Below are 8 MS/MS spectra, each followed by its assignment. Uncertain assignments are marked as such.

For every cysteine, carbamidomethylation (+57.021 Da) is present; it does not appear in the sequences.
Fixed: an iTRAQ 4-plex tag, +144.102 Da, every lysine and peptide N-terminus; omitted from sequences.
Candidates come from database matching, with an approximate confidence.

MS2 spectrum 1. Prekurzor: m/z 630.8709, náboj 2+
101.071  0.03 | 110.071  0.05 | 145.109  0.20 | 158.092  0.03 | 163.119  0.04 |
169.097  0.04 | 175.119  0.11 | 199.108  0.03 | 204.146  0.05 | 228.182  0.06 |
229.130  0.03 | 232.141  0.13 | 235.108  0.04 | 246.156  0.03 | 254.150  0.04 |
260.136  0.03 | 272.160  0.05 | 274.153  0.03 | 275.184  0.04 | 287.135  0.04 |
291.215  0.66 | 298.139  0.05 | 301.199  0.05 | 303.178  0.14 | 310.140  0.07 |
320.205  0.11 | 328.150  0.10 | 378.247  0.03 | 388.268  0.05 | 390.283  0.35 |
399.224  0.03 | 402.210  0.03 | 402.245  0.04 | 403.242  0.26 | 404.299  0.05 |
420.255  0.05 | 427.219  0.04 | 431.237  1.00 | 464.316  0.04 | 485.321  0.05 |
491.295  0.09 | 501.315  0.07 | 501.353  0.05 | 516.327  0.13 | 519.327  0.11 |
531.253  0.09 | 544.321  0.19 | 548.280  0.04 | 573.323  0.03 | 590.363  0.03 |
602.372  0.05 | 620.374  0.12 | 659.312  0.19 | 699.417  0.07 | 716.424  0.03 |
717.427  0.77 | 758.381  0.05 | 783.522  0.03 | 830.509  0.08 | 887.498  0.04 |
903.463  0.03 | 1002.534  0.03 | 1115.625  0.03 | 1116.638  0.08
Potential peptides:
#1 SAQIPTEVK (0.99)
Chemical formula: C50[13C]6H97N13[15N]2O17
Theoretical neutral mass: 1259.7329 Da
Peak assignments: 291.215: y1 | 390.283: y2 | 519.327: y3 | 620.374: y4 | 717.427: y5 | 830.509: y6 | 232.141: b1 | 303.178: b2 | 431.237: b3 | 544.321: b4 | 501.315: y3-H2O | 699.417: y5-H2O | 204.146: a1 | 275.184: a2 | 403.242: a3 | 516.327: a4 | 199.108: int(PT) | 310.140: int(PTE-H2O) | 328.150: int(PTE) | 427.219: int(PTEV) | 101.071: Imm-Q | 145.109: whole tag

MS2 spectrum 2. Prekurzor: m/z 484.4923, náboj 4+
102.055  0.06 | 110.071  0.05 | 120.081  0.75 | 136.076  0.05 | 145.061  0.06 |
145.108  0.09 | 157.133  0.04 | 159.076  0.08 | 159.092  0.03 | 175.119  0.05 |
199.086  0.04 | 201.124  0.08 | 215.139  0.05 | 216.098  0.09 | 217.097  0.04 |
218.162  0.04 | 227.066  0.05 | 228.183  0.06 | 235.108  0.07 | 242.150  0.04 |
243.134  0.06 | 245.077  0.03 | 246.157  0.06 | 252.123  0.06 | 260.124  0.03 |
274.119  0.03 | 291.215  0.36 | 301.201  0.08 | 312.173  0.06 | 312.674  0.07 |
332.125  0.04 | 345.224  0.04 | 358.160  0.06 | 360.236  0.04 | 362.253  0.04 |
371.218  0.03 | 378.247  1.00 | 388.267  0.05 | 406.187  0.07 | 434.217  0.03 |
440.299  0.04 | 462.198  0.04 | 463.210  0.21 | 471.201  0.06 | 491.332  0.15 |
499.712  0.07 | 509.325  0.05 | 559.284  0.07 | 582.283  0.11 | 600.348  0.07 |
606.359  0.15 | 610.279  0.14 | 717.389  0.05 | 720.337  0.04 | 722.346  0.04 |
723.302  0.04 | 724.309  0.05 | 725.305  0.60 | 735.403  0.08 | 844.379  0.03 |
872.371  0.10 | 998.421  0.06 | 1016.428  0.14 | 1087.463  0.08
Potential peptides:
#1 TCGFDFSGALEDISK (0.99)
Chemical formula: C79[13C]6H131N19[15N]2O28S
Theoretical neutral mass: 1933.9335 Da
Organism: Mus musculus
Peak assignments: 291.215: y1 | 378.247: y2 | 491.332: y3 | 606.359: y4 | 735.403: y5 | 246.157: b1 | 406.187: b2 | 463.210: b3 | 610.279: b4 | 725.305: b5 | 872.371: b6 | 1016.428: b8 | 1087.463: b9 | 360.236: y2-H2O | 717.389: y5-H2O | 998.421: b8-H2O | 218.162: a1 | 582.283: a4 | 844.379: a6 | 145.061: int(SG) | 201.124: int(IS) | 215.139: int(LE-CO) | 216.098: int(SGA) | 217.097: int(FS-H2O) | 227.066: int(ED-H2O) | 235.108: int(FS) | 242.150: int(GAL) | 243.134: int(LE) | 245.077: int(ED) | 358.160: int(LED) | 102.055: Imm-E | 120.081: Imm-F | 145.108: whole tag

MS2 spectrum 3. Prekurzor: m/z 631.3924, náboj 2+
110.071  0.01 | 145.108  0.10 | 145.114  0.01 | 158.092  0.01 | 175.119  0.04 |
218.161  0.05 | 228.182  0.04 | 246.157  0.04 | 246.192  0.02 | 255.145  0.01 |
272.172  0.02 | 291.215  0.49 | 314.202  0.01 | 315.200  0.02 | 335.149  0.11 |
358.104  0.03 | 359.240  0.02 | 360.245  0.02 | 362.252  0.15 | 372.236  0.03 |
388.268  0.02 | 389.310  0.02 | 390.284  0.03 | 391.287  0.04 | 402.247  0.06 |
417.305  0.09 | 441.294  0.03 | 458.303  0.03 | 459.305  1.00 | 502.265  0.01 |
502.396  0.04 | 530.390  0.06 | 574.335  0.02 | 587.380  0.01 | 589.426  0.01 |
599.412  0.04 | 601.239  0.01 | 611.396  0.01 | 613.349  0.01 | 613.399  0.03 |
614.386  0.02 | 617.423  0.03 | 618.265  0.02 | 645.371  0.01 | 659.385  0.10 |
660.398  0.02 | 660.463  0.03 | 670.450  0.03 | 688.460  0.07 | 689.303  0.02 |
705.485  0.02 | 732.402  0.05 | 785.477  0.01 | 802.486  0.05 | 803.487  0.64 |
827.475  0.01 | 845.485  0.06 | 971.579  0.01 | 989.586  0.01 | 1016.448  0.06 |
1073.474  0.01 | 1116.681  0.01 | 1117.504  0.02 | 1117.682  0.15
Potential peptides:
#1 KISADPAK (0.99)
Chemical formula: C48[13C]9H100N13[15N]3O15
Theoretical neutral mass: 1260.7767 Da
Organism: Mus musculus
Peak assignments: 291.215: y1 | 362.252: y2 | 459.305: y3 | 574.335: y4 | 645.371: y5 | 732.402: y6 | 845.485: y7 | 417.305: b1 | 530.390: b2 | 617.423: b3 | 688.460: b4 | 803.487: b5 | 402.247: b5²⁺ | 971.579: b7 | 441.294: y3-H2O | 827.475: y7-H2O | 599.412: b3-H2O | 670.450: b4-H2O | 785.477: b5-H2O | 389.310: a1 | 502.396: a2 | 589.426: a3 | 660.463: a4 | 145.108: whole tag

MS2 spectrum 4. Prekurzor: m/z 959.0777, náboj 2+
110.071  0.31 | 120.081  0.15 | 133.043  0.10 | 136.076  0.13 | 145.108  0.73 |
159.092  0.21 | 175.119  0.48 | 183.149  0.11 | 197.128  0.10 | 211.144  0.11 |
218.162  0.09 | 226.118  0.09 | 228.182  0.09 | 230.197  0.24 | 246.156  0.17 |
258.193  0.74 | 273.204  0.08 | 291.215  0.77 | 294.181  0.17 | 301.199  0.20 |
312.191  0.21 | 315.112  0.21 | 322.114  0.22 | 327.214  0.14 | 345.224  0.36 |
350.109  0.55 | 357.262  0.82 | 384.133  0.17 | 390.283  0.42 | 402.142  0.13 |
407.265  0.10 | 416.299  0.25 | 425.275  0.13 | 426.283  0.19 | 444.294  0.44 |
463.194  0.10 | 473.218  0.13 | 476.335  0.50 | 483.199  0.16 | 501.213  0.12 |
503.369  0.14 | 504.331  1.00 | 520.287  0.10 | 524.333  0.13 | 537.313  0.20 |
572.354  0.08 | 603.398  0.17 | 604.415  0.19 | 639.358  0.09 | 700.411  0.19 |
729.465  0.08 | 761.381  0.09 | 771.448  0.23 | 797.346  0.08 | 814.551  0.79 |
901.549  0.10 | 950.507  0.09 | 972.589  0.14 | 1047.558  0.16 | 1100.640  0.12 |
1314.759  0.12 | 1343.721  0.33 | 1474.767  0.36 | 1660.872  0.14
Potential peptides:
#1 IVFVPGCSVPLTIVK (0.99)
Chemical formula: C85[13C]6H153N19[15N]2O21S
Theoretical neutral mass: 1916.1413 Da
Organism: Mus musculus
Peak assignments: 291.215: y1 | 390.283: y2 | 503.369: y3 | 604.415: y4 | 814.551: y6 | 1314.759: y11 | 258.193: b1 | 357.262: b2 | 504.331: b3 | 603.398: b4 | 273.204: y1-H2O | 230.197: a1 | 476.335: a3 | 294.181: int(PLT-H2O) | 312.191: int(PLT) | 315.112: int(PGC) | 402.142: int(PGCS) | 425.275: int(PLTI) | 501.213: int(PGCSV) | 120.081: Imm-F | 133.043: Imm-C(cam) | 145.108: whole tag

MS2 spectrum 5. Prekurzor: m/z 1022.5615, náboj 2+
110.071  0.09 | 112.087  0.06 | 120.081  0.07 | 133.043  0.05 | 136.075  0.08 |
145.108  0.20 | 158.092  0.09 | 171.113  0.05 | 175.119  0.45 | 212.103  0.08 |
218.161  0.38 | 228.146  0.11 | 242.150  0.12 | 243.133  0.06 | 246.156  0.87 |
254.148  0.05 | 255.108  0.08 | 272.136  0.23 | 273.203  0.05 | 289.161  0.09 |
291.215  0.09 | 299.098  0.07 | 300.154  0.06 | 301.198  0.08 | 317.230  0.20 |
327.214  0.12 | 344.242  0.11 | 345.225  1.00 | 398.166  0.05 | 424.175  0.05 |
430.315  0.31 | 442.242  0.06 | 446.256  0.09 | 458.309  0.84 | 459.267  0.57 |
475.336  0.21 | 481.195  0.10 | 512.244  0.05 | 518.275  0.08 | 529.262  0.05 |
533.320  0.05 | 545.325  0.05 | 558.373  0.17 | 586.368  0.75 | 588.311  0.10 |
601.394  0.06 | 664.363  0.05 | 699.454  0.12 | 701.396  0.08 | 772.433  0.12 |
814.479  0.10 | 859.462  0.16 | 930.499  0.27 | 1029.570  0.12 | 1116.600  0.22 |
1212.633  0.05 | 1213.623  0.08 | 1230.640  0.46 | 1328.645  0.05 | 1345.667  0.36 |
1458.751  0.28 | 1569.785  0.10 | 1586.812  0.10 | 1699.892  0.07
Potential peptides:
#1 TVLQIDNSVASALEGINR (0.99)
Chemical formula: C84[13C]3H150N25[15N]O30
Theoretical neutral mass: 2043.1082 Da
Organism: Mus musculus
Peak assignments: 175.119: y1 | 289.161: y2 | 459.267: y4 | 588.311: y5 | 701.396: y6 | 772.433: y7 | 859.462: y8 | 930.499: y9 | 1029.570: y10 | 1116.600: y11 | 1230.640: y12 | 1345.667: y13 | 1458.751: y14 | 1586.812: y15 | 1699.892: y16 | 246.156: b1 | 345.225: b2 | 458.309: b3 | 586.368: b4 | 699.454: b5 | 814.479: b6 | 158.092: y1-NH3 | 272.136: y2-NH3 | 442.242: y4-NH3 | 1212.633: y12-H2O | 1213.623: y12-NH3 | 1328.645: y13-NH3 | 1569.785: y15-NH3 | 327.214: b2-H2O | 218.161: a1 | 317.230: a2 | 430.315: a3 | 558.373: a4 | 171.113: int(VA) | 242.150: int(LQ) | 243.133: int(LE) | 300.154: int(LEG) | 112.087: Imm-R-NH3 | 145.108: whole tag

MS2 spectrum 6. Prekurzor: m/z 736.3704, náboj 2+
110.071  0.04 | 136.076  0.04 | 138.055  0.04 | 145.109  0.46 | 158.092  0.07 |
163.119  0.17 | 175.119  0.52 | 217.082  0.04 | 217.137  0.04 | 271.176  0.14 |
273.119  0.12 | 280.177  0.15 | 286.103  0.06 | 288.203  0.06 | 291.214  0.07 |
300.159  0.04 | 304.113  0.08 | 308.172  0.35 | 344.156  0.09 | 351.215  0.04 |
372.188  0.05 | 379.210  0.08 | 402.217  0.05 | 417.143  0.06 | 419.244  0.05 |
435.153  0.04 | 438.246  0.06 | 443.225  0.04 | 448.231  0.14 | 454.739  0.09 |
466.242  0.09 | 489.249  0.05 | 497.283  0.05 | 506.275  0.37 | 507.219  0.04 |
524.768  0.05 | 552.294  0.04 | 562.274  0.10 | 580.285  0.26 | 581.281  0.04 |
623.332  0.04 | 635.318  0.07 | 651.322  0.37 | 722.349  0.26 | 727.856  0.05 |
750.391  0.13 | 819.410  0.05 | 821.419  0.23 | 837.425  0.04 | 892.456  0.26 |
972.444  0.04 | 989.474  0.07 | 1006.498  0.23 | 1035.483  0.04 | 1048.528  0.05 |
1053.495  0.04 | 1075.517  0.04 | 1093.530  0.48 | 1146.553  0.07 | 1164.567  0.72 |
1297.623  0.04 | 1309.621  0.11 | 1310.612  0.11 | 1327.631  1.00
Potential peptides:
#1 YASNAVSESMIR (0.99)
Chemical formula: C59[13C]3H102N17[15N]O21S
Theoretical neutral mass: 1470.7259 Da
Peak assignments: 175.119: y1 | 288.203: y2 | 419.244: y3 | 506.275: y4 | 635.318: y5 | 722.349: y6 | 821.419: y7 | 892.456: y8 | 1006.498: y9 | 1093.530: y10 | 1164.567: y11 | 308.172: b1 | 379.210: b2 | 466.242: b3 | 580.285: b4 | 651.322: b5 | 750.391: b6 | 837.425: b7 | 1053.495: b9 | 1297.623: b11 | 158.092: y1-NH3 | 271.176: y2-NH3 | 402.217: y3-NH3 | 489.249: y4-NH3 | 989.474: y9-NH3 | 1075.517: y10-H2O | 1146.553: y11-H2O | 448.231: b3-H2O | 562.274: b4-H2O | 819.410: b7-H2O | 1035.483: b9-H2O | 280.177: a1 | 351.215: a2 | 438.246: a3 | 552.294: a4 | 727.856: precursor-NH3²⁺ | 217.082: int(SE) | 273.119: int(ASN) | 286.103: int(SES-H2O) | 304.113: int(SES) | 344.156: int(ASNA) | 372.188: int(SNAV) | 435.153: int(SESM) | 136.076: Imm-Y | 145.109: whole tag

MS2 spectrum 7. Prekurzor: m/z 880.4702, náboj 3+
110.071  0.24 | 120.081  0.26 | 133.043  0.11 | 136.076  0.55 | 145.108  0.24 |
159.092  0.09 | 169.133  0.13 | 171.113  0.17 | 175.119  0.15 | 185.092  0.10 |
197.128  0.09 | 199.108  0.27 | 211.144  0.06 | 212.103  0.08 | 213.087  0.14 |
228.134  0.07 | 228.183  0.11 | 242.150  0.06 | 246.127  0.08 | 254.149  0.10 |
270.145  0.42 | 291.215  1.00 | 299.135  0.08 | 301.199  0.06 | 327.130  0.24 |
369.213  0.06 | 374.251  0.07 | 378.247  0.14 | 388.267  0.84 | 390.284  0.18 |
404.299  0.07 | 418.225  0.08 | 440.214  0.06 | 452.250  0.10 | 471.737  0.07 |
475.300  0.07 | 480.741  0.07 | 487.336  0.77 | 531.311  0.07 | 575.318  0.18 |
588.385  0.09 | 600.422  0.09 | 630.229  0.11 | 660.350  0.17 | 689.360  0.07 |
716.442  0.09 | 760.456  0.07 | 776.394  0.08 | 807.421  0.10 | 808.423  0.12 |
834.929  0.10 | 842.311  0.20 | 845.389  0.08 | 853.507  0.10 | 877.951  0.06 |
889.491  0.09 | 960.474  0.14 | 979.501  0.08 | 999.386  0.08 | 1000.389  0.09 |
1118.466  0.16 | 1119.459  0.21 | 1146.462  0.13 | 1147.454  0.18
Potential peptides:
#1 TTLDNSTTVQYAGLLHQLTM[Oxidation]K (0.60)
Peak assignments: 291.215: y1 | 575.318: b4 | 689.360: b5 | 776.394: b6 | 374.251: y2-CH4SO | 475.300: y3-CH4SO | 588.385: y4-CH4SO | 716.442: y5-CH4SO | 853.507: y6-CH4SO | 960.474: b8-H2O | 242.150: int(AGL) | 110.071: Imm-H | 136.076: Imm-Y | 145.108: whole tag

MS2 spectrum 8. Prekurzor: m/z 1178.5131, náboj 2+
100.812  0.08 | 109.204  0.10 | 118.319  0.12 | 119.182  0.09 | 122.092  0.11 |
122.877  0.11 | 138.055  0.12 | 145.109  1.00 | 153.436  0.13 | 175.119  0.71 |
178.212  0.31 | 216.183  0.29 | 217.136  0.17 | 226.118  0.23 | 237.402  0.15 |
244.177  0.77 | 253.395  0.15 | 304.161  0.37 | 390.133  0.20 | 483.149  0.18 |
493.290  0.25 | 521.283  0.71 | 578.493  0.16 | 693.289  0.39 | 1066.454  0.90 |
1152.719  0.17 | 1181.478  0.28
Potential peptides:
#1 VYNPQNAEDDMIEMEEER (0.90)
Chemical formula: C94[13C]3H150N25[15N]O38S2
Theoretical neutral mass: 2355.0117 Da
Organism: Mus musculus
Peak assignments: 175.119: y1 | 304.161: y2 | 693.289: y5 | 1066.454: y8 | 1181.478: y9 | 244.177: b1 | 521.283: b3 | 216.183: a1 | 493.290: a3 | 226.118: int(PQ) | 390.133: int(EME) | 145.109: whole tag

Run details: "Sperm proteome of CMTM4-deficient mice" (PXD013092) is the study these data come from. Source organism: Mus musculus. Sample details: material: sperm; itraq mix: Cmtm4 knockout and wild type. For digestion, trypsin was used. The measurements were made on Q Exactive.